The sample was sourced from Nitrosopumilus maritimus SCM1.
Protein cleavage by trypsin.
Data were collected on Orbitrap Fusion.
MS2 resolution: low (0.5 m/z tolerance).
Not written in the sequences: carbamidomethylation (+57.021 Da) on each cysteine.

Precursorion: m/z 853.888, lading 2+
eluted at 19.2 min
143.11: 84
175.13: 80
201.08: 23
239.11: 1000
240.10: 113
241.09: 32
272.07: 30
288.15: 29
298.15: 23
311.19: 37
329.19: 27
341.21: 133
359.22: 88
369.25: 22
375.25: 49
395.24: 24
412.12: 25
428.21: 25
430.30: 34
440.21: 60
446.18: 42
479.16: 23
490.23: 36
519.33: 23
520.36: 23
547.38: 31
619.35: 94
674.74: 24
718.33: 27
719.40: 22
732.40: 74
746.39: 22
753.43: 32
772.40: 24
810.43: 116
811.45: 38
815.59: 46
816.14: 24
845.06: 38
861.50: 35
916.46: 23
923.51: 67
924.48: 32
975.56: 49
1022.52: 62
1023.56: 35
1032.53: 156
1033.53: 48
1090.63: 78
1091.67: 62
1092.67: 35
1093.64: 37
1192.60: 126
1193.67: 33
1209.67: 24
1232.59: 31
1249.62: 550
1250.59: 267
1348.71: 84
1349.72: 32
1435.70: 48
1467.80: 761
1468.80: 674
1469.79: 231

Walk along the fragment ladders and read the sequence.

The 2+ precursor at m/z 853.888 corresponds to a neutral mass of 1705.761 Da.

y ions in order from the C-terminus, measured from water plus a proton (19.018):
y1 175.13: +156.11 = R
y2 288.15: +113.02 = L/I
y3 375.25: +87.10 = S
y4 490.23: +114.98 = D
y5 619.35: +129.12 = E
y7 861.50: +242.15 = a gap that fits E + L/I, or K/Q + N (order open)
y9 1032.53: +171.03 = a gap that fits G + N (order open)
y10 1192.60: +160.07 = C(+57.02)
y11 1249.62: +57.02 = G
y12 1348.71: +99.09 = V
y13 1435.70: +86.99 = S
From the last y ion to the intact peptide (MH+): 271.07 = a gap that fits D + R (order open)

The b ions, taken from the N-terminus, build up from a proton (1.007):
b2 143.11: +142.10 = perhaps A + A
b3 272.07: +128.96 = E
b4 359.22: +87.15 = S

So far the sequence reads {142.10}ESVGC{171.03}{242.15}EDSLR, with masses in place of the unread parts. Read L as L or I.

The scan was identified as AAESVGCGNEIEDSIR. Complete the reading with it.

The gap of 142.10 is AA, calculated 142.074.
The gap of 171.03 is GN, calculated 171.064.
The gap of 242.15 is EI, calculated 242.127.
Total: 1705.758 Da calculated, 1705.761 Da from the precursor.

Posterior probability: 0.99
Peak assignments:
143.11  b2
175.13  y1
272.07  b3
288.15  y2
341.21  b4-18
359.22  b4
375.25  y3
430.30  a5
440.21  b5-18
490.23  y4
619.35  y5
845.06  p-18^2
861.50  y7
1032.53  y9
1033.53  y9 M+1
1192.60  y10
1193.67  y10 M+1
1232.59  y11-17
1249.62  y11
1250.59  y11 M+1
1348.71  y12
1349.72  y12 M+1
1435.70  y13